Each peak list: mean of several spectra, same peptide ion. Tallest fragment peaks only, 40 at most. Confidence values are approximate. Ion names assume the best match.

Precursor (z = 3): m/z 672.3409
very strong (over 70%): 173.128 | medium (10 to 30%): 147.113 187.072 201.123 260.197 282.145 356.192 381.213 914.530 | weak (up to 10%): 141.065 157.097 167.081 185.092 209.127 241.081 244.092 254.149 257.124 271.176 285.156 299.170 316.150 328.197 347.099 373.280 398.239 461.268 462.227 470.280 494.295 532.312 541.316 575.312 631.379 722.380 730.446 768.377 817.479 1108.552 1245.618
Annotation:
  147.113 y1 +K
  260.197 y2 +L
  373.280 y3 +I
  1108.552 y9
  1245.618 y10 +H
  201.123 b2 +TV
  316.150 b3 +D
  173.128 a2
  187.072 DA internal
  244.092 N(deam)Q internal
  285.156 LGN internal
  356.192 ALGN internal
Leading candidate: TVDALGNVHYDDN(deam)QVILK [fairly confident]
Modifications: deamidation on N13; Elemental formula: C88H139N23O31; Calculated mass: 2014.0007 Da; Species: Escherichia coli; Residues whose order the peaks leave open: T1-V2, A4-V8, Y10-V15

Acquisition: Origin (species): Escherichia coli. The fragmentation method was HCD.